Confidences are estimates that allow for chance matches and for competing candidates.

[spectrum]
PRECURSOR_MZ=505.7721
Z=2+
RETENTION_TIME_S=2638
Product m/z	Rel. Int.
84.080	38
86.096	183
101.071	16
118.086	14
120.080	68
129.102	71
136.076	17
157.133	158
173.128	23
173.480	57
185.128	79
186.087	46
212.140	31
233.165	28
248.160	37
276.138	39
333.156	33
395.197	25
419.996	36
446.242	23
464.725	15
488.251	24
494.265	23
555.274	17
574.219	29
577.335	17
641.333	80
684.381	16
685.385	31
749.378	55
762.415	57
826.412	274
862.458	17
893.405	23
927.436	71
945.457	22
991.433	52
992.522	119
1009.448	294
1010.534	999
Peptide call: ALGQFVM[Oxidation]KT
Match confidence: very high
Chemical formula: C45H75N11O13S | Calculated monoisotopic mass: 1009.5267 Da | Mass error: +3.0 ppm | Explained intensity: 65% | Backbone bonds with an ion: 6 of 8 | From protein: Guanine nucleotide-binding protein subunit beta-5 (GNB5, O14775) | Location: 89-97 | Neutral mass: 1009.530 Da | Residues the ladder does not order: A1-L2, G3-Q4
Fragment ions: 1010.534 [parent], 826.412 [y7], 86.096 [imm(L/I)], 157.133 [a2], 641.333 [y5], 185.128 [b2], 120.080 [imm(F)], 762.415 [y7-64], 84.080 [imm(K-17)], 248.160 [y2], 333.156 [internal-GQF], 395.197 [y3], 494.265 [y4], 446.242 [b8^2], 577.335 [y5-64], 101.071 [imm(Q)]

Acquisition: Sample origin: Homo sapiens. The sample: run type: fraction series; strain: SK-N-MC expressing HLA-A*02:01; material: cells; health: Ewing sarcoma; treatment: untreated; extract: HLA class I peptides (bb7.2 immunoprecipitation); fraction: 10. Proteolytic digestion was not part of the sample preparation. Which instrument? Orbitrap Fusion.